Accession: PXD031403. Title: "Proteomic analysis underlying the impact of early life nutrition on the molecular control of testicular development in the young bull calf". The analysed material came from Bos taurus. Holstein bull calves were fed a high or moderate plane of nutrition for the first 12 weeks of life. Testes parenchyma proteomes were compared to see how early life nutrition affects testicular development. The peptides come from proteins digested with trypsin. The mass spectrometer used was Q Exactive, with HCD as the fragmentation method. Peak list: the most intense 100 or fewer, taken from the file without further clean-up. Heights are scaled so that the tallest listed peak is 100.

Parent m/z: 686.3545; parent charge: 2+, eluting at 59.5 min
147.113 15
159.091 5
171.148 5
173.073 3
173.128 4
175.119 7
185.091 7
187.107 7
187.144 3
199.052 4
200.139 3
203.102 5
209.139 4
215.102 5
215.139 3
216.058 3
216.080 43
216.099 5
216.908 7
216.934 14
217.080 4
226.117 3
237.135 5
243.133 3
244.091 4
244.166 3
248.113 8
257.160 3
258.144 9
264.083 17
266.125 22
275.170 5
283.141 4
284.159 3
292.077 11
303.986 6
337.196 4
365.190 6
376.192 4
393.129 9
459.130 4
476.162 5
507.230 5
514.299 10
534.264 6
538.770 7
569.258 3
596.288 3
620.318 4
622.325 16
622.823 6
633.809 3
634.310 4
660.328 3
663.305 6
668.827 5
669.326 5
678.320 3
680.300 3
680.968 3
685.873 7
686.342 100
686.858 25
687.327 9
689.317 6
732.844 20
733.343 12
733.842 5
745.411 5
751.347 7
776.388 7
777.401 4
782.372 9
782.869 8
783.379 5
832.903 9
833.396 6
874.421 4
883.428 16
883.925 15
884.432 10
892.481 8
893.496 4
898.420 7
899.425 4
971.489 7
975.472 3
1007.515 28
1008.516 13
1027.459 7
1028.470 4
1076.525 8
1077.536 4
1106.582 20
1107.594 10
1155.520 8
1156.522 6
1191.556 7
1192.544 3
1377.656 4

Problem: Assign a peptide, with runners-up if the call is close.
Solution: GAHVDFSQELIR
Estimated probability: 99%

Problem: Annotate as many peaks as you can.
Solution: 175.119: y(1), 745.411: y(6), 892.481: y(7), 1007.515: y(8), 1106.582: y(9), 622.325: y(10)^2+, 266.125: b(3), 365.190: b(4), 248.113: b(3)-H2O, 337.196: a(4), 622.823: y(10)^2+ isotope, 1008.516: y(8) isotope, 1107.594: y(9) isotope